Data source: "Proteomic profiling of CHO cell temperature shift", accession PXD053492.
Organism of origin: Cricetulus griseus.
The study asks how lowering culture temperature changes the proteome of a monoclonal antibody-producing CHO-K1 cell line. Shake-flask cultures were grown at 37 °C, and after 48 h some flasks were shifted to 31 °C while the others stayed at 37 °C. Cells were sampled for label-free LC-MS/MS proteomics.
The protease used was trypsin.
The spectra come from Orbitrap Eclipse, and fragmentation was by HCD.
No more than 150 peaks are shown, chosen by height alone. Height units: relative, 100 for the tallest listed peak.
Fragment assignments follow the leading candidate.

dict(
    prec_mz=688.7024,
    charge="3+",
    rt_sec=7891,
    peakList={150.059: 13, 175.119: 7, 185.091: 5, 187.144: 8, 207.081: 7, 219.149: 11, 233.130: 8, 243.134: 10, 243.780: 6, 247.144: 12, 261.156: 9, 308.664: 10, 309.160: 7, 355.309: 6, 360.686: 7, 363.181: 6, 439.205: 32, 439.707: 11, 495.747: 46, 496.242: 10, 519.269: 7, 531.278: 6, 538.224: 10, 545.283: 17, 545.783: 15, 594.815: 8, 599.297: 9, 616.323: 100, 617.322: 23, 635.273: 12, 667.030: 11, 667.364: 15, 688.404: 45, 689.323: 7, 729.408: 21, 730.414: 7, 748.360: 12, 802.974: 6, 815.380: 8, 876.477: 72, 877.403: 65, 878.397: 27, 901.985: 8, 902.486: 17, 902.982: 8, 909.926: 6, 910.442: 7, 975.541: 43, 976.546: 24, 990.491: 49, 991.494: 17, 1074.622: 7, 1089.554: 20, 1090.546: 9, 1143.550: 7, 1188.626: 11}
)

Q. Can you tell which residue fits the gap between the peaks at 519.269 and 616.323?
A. The gap comes to 97.054. The residue that fits is proline (P), residue mass 97.053.

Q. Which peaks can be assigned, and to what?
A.
175.119	y1
219.149	internal-VF-CO
243.134	internal-IE
247.144	internal-VF
308.664	y5^2
439.205	b8^2
439.707	b8^2 M+1
495.747	b9^2
519.269	y4
538.224	b5
545.283	b10^2
545.783	b10^2 M+1
594.815	b11^2
599.297	y5-NH3
616.323	y5
617.322	y5 M+1
635.273	b6
729.408	y6
730.414	y6 M+1
748.360	b7
876.477	y7
877.403	b8
975.541	y8
976.546	y8 M+1
990.491	b9
991.494	b9 M+1
1089.554	b10
1188.626	b11

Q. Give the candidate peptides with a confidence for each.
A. AHDVDPIELVVFLPALC(cam)R
How sure: 0.99
Could also be: nothing close

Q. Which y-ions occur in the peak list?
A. y1, y4, y5, y6, y7 and y8.

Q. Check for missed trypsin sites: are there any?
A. Zero missed sites.

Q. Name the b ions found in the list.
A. b5, b6, b7, b8, b9, b10 and b11.